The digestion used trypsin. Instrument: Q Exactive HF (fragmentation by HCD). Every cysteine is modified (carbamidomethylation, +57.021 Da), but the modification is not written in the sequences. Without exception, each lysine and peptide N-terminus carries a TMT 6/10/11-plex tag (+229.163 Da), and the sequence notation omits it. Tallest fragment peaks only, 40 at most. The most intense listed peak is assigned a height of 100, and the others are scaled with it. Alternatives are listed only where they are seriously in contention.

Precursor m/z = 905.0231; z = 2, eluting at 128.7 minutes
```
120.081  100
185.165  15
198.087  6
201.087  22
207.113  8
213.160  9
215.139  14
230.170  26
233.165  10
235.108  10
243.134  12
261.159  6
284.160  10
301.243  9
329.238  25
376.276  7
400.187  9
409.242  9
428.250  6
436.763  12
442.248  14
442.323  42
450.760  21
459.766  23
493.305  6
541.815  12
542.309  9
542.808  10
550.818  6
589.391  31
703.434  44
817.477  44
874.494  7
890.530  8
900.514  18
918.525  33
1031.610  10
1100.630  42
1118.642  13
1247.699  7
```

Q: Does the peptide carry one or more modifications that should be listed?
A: None to report.

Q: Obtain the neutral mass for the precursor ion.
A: 1808.032 Da, calculated as (m/z − 1.00728) × 2.

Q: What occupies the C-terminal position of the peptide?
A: Alanine, i.e. A.

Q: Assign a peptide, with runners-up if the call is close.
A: VLFNNTLSFIVIEA (prob. 99%)

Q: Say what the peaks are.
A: imm F at 120.081 | int(IV-CO) at 185.165 | y2-H2O at 201.087 | int(SF-CO) at 207.113 | int(IV) at 213.160 | int(TL) at 215.139 | intact tag at 230.170 | int(LF-CO) at 233.165 | int(SF) at 235.108 | int(IE) at 243.134 | int(LF) at 261.159 | a1 at 301.243 | b1 at 329.238 | b2 at 442.323 | b3 at 589.391 | b4 at 703.434 | b5 at 817.477 | a6 at 890.530 | b6-H2O at 900.514 | b6 at 918.525 | b7 at 1031.610 | b8-H2O at 1100.630 | b8 at 1118.642 | b9-H2O at 1247.699

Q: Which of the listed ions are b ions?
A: b1, b2, b3, b4, b5, b6, b7 and b8.